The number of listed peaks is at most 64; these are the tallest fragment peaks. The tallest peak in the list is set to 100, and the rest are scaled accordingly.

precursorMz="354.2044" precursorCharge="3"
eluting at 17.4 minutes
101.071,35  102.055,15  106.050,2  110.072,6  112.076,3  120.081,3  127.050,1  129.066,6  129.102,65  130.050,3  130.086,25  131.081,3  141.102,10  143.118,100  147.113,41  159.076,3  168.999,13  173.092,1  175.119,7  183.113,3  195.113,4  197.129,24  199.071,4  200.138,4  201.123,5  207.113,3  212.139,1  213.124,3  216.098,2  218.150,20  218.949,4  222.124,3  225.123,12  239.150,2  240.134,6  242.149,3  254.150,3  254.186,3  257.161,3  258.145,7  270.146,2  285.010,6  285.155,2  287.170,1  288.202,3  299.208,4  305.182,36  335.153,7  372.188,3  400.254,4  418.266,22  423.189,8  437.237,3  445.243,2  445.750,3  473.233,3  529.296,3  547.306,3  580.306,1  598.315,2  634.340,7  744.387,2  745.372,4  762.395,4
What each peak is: Q immonium = 101.07, E immonium = 102.06, y1-H2O = 129.10, y1-NH3 = 130.09, internal SA-CO = 131.08, b2-H2O²⁺ = 141.10, a1 = 143.12, y1 = 147.11, internal SA = 159.08, y2-H2O = 200.14, y2-NH3 = 201.12, internal QS = 216.10, y2 = 218.15, internal KQ = 257.16, y3-H2O = 287.17, b2 = 299.21, y3 = 305.18, y4-H2O = 400.25, y4 = 418.27, y8-NH3²⁺ = 437.24, y8²⁺ = 445.75, internal KQSE = 473.23, y5-H2O = 529.30, y5 = 547.31, y6 = 634.34, y7-H2O = 744.39, y7-NH3 = 745.37, y7 = 762.40
Candidate: [Carbamidomethyl]-IKQSELSAK (0.80)
Measured neutral mass: 1059.591 Da

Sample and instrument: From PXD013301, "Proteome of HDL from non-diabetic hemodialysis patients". The sample was sourced from Homo sapiens. Sample conditions: material: HDL from plasma; clinical group: hemodialysis, non-diabetic. Proteins were proteolysed with trypsin. The mass spectrometer was Q Exactive.